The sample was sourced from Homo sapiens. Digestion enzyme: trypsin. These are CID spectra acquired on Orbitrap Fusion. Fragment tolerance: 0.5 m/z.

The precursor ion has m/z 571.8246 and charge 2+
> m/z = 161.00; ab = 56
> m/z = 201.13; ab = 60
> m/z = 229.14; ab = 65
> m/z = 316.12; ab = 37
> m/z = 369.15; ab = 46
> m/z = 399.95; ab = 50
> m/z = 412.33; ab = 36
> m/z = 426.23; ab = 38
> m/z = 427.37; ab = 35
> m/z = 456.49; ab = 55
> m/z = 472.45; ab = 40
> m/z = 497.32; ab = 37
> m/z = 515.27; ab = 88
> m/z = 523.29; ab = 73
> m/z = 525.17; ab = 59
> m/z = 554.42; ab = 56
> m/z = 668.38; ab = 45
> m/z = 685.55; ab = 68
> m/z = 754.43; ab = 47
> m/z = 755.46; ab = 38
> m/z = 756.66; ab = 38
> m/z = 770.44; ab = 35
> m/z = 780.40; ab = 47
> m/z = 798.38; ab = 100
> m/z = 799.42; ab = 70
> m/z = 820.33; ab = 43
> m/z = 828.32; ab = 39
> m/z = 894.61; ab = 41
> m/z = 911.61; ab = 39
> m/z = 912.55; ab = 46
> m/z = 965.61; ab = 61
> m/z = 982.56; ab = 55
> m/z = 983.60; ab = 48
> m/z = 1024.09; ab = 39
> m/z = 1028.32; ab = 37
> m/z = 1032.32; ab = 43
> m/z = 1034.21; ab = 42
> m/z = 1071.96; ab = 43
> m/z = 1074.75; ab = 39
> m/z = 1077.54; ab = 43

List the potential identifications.
1. DLSAAGIGLLAAA, 99%

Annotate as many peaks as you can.
y(2) (161.00); a(2) (201.13); b(2) (229.14); b(3) (316.12); b(4)-H2O (369.15); y(6) or b(6) (515.27); y(8) (685.55); b(9) (798.38); b(10) (911.61); b(11) (982.56)

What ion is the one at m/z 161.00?
m/z 161.00 is identified as y(2), representing the last 2 residues (AA), charge 1+.

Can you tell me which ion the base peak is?
At m/z 798.38: b(9), corresponding to the first 9 residues (DLSAAGIGL), charge 1+.